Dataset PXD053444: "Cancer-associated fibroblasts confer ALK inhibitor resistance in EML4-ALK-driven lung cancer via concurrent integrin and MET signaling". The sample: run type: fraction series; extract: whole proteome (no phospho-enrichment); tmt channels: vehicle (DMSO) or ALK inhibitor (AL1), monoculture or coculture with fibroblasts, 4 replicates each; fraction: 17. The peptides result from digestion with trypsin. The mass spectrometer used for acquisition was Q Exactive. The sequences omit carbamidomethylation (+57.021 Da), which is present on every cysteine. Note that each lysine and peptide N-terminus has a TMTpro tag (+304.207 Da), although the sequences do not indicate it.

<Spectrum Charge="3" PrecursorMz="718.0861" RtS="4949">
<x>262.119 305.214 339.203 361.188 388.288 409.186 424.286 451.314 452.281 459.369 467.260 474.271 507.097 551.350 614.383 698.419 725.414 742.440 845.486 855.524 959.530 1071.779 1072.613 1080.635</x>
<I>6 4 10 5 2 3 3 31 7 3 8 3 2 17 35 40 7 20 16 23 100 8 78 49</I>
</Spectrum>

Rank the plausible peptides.
FVFFNIPQIQYK
Match confidence: 0.99

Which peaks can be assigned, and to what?
y1 (451.314) | y2 (614.383) | y3 (742.440) | y4 (855.524) | y6 (1080.635) | b1 (452.281) | b2 (551.350) | b3 (698.419) | b4 (845.486) | b5 (959.530) | b6 (1072.613) | y3-17 (725.414) | a1 (424.286) | FN internal (262.119) | IPQ internal (339.203) | FFN internal (409.186) | PQIQ internal (467.260) | intact tag (305.214)

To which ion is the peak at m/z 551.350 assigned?
The peak at m/z 551.350 is the ion b2, which here means the first 2 residues (FV), charge 1+.

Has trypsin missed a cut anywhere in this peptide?
No.

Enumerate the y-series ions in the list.
y1, y2, y3, y4 and y6.

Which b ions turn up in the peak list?
b1, b2, b3, b4, b5 and b6.